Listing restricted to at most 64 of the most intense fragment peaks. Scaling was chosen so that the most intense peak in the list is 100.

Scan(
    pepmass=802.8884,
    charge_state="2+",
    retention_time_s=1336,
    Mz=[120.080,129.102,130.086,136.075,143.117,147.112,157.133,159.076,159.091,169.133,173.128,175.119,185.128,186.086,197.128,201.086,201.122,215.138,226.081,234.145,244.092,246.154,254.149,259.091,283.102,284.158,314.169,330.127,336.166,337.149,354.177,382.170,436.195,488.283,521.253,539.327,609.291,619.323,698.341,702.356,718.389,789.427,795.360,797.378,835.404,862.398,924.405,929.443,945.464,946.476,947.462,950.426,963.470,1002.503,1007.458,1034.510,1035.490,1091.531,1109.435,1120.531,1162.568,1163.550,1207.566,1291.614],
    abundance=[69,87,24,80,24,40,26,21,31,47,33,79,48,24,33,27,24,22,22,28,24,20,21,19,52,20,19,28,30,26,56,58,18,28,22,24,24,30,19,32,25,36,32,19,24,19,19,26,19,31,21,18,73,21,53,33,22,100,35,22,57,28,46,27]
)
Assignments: 175.119 [y1 +R]; 488.283 [y4 +ALE]; 619.323 [y5 +M]; 718.389 [y6 +V]; 789.427 [y7 +A]; 963.470 [y8 +C(+71.04)]; 1034.510 [y9 +A]; 1091.531 [y10 +G]; 1162.568 [y11 +A]; 1291.614 [y12 +E]; 185.128 [b2 +IA]; 314.169 [b3 +E]; 945.464 [y8-H2O]; 157.133 [a2]; 330.127 [internal AEE]
Sequence: IAEEAGAC(+71.04)AVMALER (confidence 90%)
Modifications: propionamide on C8
Formula: C66H113N19O23S2
Monoisotopic mass: 1603.7698 Da
Precursor mass error: -4.7 ppm
Bonds covered: 11 of 14
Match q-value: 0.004

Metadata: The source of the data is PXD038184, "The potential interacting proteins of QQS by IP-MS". Biological source: Arabidopsis thaliana. The sample: material: anthers; time: flower stage 12-15; extract: immunoprecipitate. Cleavage enzyme: trypsin. MS2 spectra: HCD, acquired on LTQ.